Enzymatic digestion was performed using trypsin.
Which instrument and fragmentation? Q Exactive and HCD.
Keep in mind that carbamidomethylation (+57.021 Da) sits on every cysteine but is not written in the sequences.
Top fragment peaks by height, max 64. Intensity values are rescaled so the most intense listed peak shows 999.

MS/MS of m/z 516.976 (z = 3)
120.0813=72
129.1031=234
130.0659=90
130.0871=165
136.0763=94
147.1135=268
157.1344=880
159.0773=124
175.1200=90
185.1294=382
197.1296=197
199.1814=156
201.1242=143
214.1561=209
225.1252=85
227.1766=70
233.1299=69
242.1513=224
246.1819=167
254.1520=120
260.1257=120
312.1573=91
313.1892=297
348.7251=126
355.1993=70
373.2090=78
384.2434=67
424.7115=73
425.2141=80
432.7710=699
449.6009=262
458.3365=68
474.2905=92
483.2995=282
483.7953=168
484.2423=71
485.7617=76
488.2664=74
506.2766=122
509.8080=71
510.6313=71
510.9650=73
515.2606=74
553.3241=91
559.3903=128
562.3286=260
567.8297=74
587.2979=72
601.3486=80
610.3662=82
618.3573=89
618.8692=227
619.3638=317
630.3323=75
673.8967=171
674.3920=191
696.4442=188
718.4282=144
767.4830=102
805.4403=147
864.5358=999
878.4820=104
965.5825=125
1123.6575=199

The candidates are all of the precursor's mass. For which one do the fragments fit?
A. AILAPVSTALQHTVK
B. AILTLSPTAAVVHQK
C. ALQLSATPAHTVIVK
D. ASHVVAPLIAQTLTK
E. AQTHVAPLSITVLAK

C.

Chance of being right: 0.99
Peak assignments: 147.1135 is y1, 246.1819 is y2, 458.3365 is y4, 559.3903 is y5, 696.4442 is y6, 348.7251 is y6^2, 767.4830 is y7, 384.2434 is y7^2, 864.5358 is y8, 432.7710 is y8^2, 965.5825 is y9, 483.2995 is y9^2, 1123.6575 is y11, 562.3286 is y11^2, 618.8692 is y12^2, 185.1294 is b2, 313.1892 is b3, 129.1031 is y1-18, 130.0871 is y1-17, 474.2905 is y9-18^2, 509.8080 is y10-18^2, 553.3241 is y11-18^2, 610.3662 is y12-17^2, 673.8967 is y13-18^2, 674.3920 is y13-17^2, 157.1344 is a2, 159.0773 is int(SA), 201.1242 is int(LS), 214.1561 is int(LQ-28), 242.1513 is int(LQ), 260.1257 is int(SAT), 373.2090 is int(LSAT), 506.2766 is int(PAHTV), 619.3638 is int(PAHTVI)